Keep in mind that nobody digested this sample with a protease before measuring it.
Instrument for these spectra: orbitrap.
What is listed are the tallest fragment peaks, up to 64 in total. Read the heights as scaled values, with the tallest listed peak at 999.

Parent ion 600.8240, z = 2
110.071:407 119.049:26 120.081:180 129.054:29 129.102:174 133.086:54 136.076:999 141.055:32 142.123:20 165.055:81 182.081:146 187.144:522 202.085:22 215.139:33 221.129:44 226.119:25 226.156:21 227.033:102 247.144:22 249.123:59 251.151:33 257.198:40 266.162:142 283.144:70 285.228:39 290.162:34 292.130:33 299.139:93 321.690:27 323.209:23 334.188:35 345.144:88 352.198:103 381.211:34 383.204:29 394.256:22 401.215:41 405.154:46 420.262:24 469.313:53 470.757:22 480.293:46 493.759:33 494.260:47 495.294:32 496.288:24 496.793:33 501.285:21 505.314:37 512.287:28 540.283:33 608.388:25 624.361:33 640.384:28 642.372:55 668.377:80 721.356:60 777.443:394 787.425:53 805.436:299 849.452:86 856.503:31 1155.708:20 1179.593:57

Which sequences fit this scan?
TLHKKTFYY [99%]

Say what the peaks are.
110.071 immonium H, 120.081 immonium F, 136.076 immonium Y, 182.081 y1, 187.144 a2, 215.139 b2, 221.129 int. TF-CO, 249.123 int. TF, 251.151 int. LH, 257.198 int. KK, 266.162 int. HK, 334.188 b3-H2O, 345.144 y2, 352.198 b3, 394.256 int. HKK, 480.293 b4, 493.759 y7^2, 501.285 b8-H2O^2, 505.314 int. KKTF, 540.283 int. KTFY, 608.388 b5, 721.356 y5, 849.452 y6, 856.503 b7

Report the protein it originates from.
60S ribosomal export protein NMD3 (NMD3, Q96D46), residues 163 to 171.

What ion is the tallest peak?
That's immonium Y at m/z 136.076, in other words the immonium ion of tyrosine.

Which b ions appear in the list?
b2, b3, b4, b5 and b7.

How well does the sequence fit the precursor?
The calculated value is m/z 600.8242, and the resulting error is -0.4 ppm.